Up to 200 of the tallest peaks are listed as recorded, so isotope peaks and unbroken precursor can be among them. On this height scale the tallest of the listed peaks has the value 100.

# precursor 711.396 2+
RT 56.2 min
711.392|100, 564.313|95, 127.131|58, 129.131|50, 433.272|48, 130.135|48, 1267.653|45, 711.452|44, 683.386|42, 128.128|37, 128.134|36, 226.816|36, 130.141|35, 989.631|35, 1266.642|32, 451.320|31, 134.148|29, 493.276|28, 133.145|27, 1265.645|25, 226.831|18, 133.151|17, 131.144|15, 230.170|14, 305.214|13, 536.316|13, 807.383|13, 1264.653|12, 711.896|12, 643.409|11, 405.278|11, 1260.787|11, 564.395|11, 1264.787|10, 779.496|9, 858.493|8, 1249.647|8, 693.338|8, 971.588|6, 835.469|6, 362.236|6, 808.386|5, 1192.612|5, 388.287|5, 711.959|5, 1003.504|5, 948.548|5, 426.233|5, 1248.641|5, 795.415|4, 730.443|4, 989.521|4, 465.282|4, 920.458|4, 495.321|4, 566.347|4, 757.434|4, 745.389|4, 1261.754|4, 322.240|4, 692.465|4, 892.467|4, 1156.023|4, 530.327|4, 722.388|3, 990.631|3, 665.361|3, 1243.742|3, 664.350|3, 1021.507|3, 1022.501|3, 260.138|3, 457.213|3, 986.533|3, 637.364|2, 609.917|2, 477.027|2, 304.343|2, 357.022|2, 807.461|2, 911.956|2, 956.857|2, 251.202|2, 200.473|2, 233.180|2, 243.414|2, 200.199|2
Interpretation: [+304.2071]-QMTGLLNGQR - 99%
Mods: a TMTpro tag on the N-terminus
Chemical formula: C53[13C]7H105N17[15N]2O18S
Monoisotopic mass: 1420.7781 Da
Share of listed intensity explained: 48%
Cleavages seen: 6 of 9
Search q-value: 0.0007
Observed mass: 1420.777 Da
Order not fixed by the main ion series: N7-R10
What each peak is: 127.131 [reporter ion]; 128.128 [reporter ion]; 128.134 [reporter ion]; 129.131 [reporter ion]; 130.135 [reporter ion]; 130.141 [reporter ion]; 131.144 [reporter ion]; 133.145 [reporter ion]; 133.151 [reporter ion]; 134.148 [reporter ion]; 305.214 [cleaved tag]; 405.278 [a1]; 433.272 [b1]; 457.213 [y4-NH3]; 536.316 [a2]; 564.313 [b2]; 637.364 [a3]; 665.361 [b3]; 683.386 [y6-NH3]; 722.388 [b4]; 757.434 [y7]; 835.469 [b5]; 858.493 [y8]; 948.548 [b6]; 989.521 [y9]
Likely interfering peptide: [+304.2071]-QPLSQIK[+304.2071]/2 at m/z 711.45, with 451.320 [y1]; 530.327 [b2]; 643.409 [b3]; 692.465 [y3]; 730.443 [b4]; 779.496 [y4]; 971.588 [b6]; 989.631 [y6]

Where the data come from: The digesting enzyme was trypsin. Instrument | Orbitrap Fusion Lumos.